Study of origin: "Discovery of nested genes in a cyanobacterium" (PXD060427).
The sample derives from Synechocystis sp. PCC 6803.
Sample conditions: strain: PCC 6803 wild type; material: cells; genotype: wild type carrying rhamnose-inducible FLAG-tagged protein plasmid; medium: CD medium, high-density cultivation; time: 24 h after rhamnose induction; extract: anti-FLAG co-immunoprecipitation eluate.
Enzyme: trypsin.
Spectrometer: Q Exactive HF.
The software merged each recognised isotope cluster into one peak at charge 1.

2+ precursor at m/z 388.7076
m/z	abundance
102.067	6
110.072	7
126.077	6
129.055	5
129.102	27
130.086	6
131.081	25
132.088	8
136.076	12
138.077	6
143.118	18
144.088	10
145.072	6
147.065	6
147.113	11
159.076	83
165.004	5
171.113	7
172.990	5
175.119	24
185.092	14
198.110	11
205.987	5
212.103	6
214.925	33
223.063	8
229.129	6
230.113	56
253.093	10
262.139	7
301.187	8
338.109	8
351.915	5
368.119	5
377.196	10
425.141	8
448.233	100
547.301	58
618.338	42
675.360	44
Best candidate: TGAVAMAR (confidence 0.99)
PTMs: none
Molecular formula: C31H57N11O10S
Theoretical neutral mass: 775.4011 Da
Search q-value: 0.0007
Precursor neutral mass: 775.401 Da
Order not shown by the fragments: M6-A7
Identified fragments: 131.081 a2; 143.118 int AV-CO; 159.076 b2; 171.113 int AV; 175.119 y1; 212.103 b3-H2O; 229.129 y2-NH3; 230.113 b3; 377.196 y3; 448.233 y4; 547.301 y5; 618.338 y6; 675.360 y7